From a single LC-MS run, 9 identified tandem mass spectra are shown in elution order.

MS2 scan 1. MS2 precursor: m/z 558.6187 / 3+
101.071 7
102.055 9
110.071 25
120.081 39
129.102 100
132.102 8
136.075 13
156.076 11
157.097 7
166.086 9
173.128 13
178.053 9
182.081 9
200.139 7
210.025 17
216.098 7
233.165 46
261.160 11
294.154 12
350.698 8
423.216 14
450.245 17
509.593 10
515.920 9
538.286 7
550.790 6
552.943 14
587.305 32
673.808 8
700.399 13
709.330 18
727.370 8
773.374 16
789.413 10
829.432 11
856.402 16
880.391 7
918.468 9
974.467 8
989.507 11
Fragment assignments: y(1) = 166.086; y(3) = 450.245; y(4) = 587.305; y(4)++ = 294.154; y(5)++ = 350.698; y(6) = 829.432; y(10)++ = 673.808; y(11)++ = 709.330; y(12)++ = 773.374; y(12)+++ = 515.920; b(2)++ = 129.102; b(7)++ = 423.216; b(8) = 974.467; prec-NH3+++ = 552.943; int(KA) = 200.139; immonium Q = 101.071; immonium E = 102.055; immonium H = 110.071; immonium F = 120.081
Proposed peptides:
1) KKAC[Carbamidomethyl]DELELHQRF, probability 0.99
Formula: C72H116N22O22S
Theoretical neutral mass: 1672.8355 Da
Mass error: -0.7 ppm
Neutral mass: 1672.834 Da

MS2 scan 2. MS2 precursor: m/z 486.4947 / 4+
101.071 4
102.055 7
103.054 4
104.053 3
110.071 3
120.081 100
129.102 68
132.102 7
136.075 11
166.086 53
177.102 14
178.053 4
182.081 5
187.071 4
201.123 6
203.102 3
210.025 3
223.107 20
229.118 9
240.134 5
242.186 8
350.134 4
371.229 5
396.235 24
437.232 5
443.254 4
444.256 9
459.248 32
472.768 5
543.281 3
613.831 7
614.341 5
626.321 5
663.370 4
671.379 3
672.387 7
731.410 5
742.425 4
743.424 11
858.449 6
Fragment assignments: y(1) = 166.086; y(2) = 223.107; b(2) = 242.186; b(3) = 371.229; int(EG) = 187.071; int(EGY) = 350.134; immonium Q = 101.071; immonium E = 102.055; immonium M = 104.053; immonium F = 120.081; immonium Y = 136.075
Proposed peptides:
1) LKEGYMEKTGPKQTEGF, probability 0.90
Formula: C86H135N21O28S
Theoretical neutral mass: 1941.9506 Da
Mass error: -0.5 ppm
Neutral mass: 1941.950 Da

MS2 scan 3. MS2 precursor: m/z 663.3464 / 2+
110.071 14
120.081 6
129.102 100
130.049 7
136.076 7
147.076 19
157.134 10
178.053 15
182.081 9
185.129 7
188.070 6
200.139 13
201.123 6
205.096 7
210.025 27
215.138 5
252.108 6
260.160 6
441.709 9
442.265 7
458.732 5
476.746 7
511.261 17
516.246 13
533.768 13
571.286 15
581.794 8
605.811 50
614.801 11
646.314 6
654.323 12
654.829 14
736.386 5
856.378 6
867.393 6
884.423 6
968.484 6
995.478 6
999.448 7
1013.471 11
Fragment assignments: y(1) = 147.076; y(2) = 260.160; y(4) = 511.261; y(7) = 884.423; y(8) = 1013.471; y(9)++ = 571.286; b(2) = 185.129; b(4) = 442.265; b(8)++ = 476.746; b(9)++ = 533.768; y(1)-NH3 = 130.049; y(7)-NH3 = 867.393; b(10)-NH3++ = 581.794; a(2) = 157.134; prec-NH3++ = 654.829; immonium H = 110.071
Proposed peptides:
1) IAKEEMIHNLQ, probability 0.99
Formula: C57H96N16O18S
Theoretical neutral mass: 1324.6809 Da
Mass error: -2.0 ppm
Neutral mass: 1324.678 Da

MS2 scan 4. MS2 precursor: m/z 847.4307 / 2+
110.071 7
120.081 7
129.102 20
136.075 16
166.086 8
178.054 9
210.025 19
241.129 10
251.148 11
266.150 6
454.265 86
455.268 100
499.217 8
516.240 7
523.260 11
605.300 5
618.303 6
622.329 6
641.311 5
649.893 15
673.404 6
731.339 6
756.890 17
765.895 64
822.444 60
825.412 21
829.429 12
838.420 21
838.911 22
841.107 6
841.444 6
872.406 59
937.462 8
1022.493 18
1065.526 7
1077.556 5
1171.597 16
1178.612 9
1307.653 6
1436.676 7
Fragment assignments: y(4) = 523.260; y(5) = 622.329; y(7) = 822.444; y(8) = 937.462; y(9) = 1065.526; y(10) = 1178.612; y(11) = 1307.653; b(4) = 516.240; b(7) = 872.406; b(10) = 1171.597; b(13)++ = 756.890; y(5)-NH3 = 605.300; b(2)-NH3 = 241.129; b(4)-NH3 = 499.217; prec-H2O++ = 838.420; prec-NH3++ = 838.911; immonium Y = 136.075
Proposed peptides:
1) TREEIQDSLVGQRY, probability 0.99
Formula: C71H116N22O26
Theoretical neutral mass: 1692.8431 Da
Mass error: +2.2 ppm
Neutral mass: 1692.847 Da

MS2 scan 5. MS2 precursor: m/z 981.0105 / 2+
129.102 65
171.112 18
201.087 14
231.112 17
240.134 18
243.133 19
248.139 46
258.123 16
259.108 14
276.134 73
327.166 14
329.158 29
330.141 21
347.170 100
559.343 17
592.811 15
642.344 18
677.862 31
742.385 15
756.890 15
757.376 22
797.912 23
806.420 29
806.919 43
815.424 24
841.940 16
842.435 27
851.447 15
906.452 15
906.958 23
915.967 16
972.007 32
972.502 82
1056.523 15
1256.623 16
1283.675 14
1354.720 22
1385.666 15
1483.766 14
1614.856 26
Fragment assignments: y(5) = 559.343; y(14) = 1614.856; b(2) = 276.134; b(3) = 347.170; b(14)++ = 815.424; y(2)-H2O = 243.133; b(2)-H2O = 258.123; b(2)-NH3 = 259.108; b(3)-H2O = 329.158; b(3)-NH3 = 330.141; b(11)-NH3 = 1256.623; b(12)-NH3 = 1385.666; b(13)-H2O++ = 756.890; b(13)-NH3++ = 757.376; b(14)-H2O++ = 806.420; b(14)-NH3++ = 806.919; b(15)-H2O++ = 841.940; b(15)-NH3++ = 842.435; b(16)-H2O++ = 906.452; b(16)-NH3++ = 906.958; a(2) = 248.139; prec-H2O++ = 972.007; prec-NH3++ = 972.502; int(VA) = 171.112; int(AE) = 201.087; int(PTQ) = 327.166
Proposed peptides:
1) QFAPTQTKELEEKVAEL, probability 0.90
Formula: C87H141N21O30
Theoretical neutral mass: 1960.0153 Da
Mass error: -4.5 ppm
Neutral mass: 1960.006 Da

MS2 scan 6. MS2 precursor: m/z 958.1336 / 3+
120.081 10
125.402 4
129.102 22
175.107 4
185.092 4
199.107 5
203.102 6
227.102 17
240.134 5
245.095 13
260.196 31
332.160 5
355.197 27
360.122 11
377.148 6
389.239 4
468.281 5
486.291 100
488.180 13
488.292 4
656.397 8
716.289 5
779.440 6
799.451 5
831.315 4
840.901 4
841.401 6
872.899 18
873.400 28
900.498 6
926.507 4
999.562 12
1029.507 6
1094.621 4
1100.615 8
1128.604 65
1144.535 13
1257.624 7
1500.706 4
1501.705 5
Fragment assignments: y(2) = 260.196; y(3) = 389.239; y(4) = 486.291; y(6) = 656.397; y(9) = 1029.507; y(10) = 1144.535; y(11) = 1257.624; y(13) = 1500.706; y(15)++ = 872.899; b(2) = 203.102; b(7) = 799.451; b(8) = 900.498; b(9) = 999.562; b(10) = 1128.604; y(4)-H2O = 468.281; y(15)-CH4SO++ = 840.901; b(2)-H2O = 185.092; b(3)-H2O = 332.160; a(2) = 175.107; a(10) = 1100.615; int(EP-CO) = 199.107; int(EP) = 227.102; int(PM[Oxidation]) = 245.095; int(PEK) = 355.197; int(PM[Oxidation]D) = 360.122; int(PM[Oxidation]DQ) = 488.180; int(PM[Oxidation]DQLD) = 716.289; immonium F = 120.081; y(15)-CH4SO++ isotope = 841.401; y(15)++ isotope = 873.400; y(13) isotope = 1501.705
Proposed peptides:
1) TTFPRPVTVEPM[Oxidation]DQLDDEEGLPEKL, probability 0.99
Formula: C125H198N30O45S
Theoretical neutral mass: 2871.3848 Da
Mass error: -2.0 ppm
Neutral mass: 2871.379 Da

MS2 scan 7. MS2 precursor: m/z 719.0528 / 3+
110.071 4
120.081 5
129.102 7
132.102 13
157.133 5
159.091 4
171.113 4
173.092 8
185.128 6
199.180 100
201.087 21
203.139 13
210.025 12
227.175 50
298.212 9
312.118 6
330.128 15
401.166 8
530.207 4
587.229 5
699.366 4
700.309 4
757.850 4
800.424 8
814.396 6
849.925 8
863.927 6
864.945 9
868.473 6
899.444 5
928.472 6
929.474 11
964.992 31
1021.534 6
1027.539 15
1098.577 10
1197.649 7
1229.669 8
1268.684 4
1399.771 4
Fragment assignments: y(1) = 132.102; y(2) = 203.139; y(12) = 1229.669; y(14) = 1399.771; y(16)++ = 800.424; y(17)++ = 864.945; y(18)++ = 929.474; y(19)++ = 964.992; y(20)++ = 1021.534; b(2) = 227.175; b(3) = 298.212; y(2)-H2O = 185.128; a(2) = 199.180; int(GI) = 171.113; int(AE-CO) = 173.092; int(AE) = 201.087; int(AEE-H2O) = 312.118; int(AEE) = 330.128; int(AEEA) = 401.166
Proposed peptides:
1) LLAEEAEGIGDKVDKGDLVAL, probability 0.90
Formula: C94H159N23O34
Theoretical neutral mass: 2154.1420 Da
Mass error: -2.5 ppm
Neutral mass: 2154.137 Da

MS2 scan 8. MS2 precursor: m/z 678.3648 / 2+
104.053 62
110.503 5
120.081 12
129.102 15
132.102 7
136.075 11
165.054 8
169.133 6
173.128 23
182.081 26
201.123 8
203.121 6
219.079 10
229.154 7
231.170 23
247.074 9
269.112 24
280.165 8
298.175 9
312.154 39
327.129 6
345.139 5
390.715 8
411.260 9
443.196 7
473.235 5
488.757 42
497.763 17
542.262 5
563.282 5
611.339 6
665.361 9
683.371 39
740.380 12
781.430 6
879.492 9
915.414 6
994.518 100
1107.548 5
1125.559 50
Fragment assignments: y(1) = 132.102; y(2) = 231.170; b(4) = 345.139; b(5) = 473.235; b(7) = 683.371; b(8)++ = 390.715; b(9) = 879.492; b(10) = 994.518; b(10)++ = 497.763; b(11) = 1125.559; b(11)++ = 563.282; b(4)-H2O = 327.129; b(7)-H2O = 665.361; b(10)-H2O++ = 488.757; b(11)-H2O = 1107.548; int(DM-CO) = 219.079; int(DM) = 247.074; int(PVD) = 312.154; int(PVDM) = 443.196; int(PVDMV) = 542.262; immonium M = 104.053
Proposed peptides:
1) GGTEKPLPVDMVL, probability 0.99
Formula: C60H102N14O19S
Theoretical neutral mass: 1354.7166 Da
Mass error: -1.2 ppm
Neutral mass: 1354.715 Da

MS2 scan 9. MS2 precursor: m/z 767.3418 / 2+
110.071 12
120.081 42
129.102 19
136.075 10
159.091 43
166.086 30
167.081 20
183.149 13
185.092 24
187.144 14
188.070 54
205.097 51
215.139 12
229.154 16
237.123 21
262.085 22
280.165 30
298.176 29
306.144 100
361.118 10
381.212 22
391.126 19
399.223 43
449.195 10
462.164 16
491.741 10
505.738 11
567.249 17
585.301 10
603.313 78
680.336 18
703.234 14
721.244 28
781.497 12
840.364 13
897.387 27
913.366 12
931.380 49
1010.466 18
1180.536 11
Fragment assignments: y(1) = 205.097; y(2) = 306.144; y(5) = 603.313; b(2) = 262.085; b(3) = 391.126; b(4) = 462.164; b(7) = 721.244; b(9) = 931.380; y(5)-H2O = 585.301; b(7)-H2O = 703.234; b(9)-H2O = 913.366; int(PS-H2O) = 167.081; int(PS) = 185.092; int(IT-CO) = 187.144; int(IT) = 215.139; int(IPS-H2O) = 280.165; int(IPS) = 298.176; int(C[Carbamidomethyl]EA) = 361.118; int(PSIT) = 399.223; immonium W = 159.091
Proposed peptides:
1) TC[Carbamidomethyl]EASGDPIPSITW, probability 0.90
Formula: C66H100N16O24S
Theoretical neutral mass: 1532.6817 Da
Mass error: -8.3 ppm
Neutral mass: 1532.669 Da
Apparently also in the isolation window: SHDNIIC[Carbamidomethyl]GITSVAF/2 at m/z 767.37, with y(1) = 166.086; y(2) = 237.123; b(5) = 567.249; b(6) = 680.336; b(7) = 840.364; b(8) = 897.387; b(9) = 1010.466

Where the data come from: The sample was obtained from Homo sapiens. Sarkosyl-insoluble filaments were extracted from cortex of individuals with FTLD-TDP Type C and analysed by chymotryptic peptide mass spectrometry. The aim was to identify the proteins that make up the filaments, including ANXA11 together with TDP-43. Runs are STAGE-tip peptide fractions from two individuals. Experimental condition: material: prefrontal cortex, sarkosyl-insoluble filament extract; clinical group: FTLD-TDP type C; extract: sarkosyl-insoluble, chymotrypsin digest; fraction: 2. For digestion, chymotrypsin was used. How were the spectra acquired? On Q Exactive Plus, using HCD.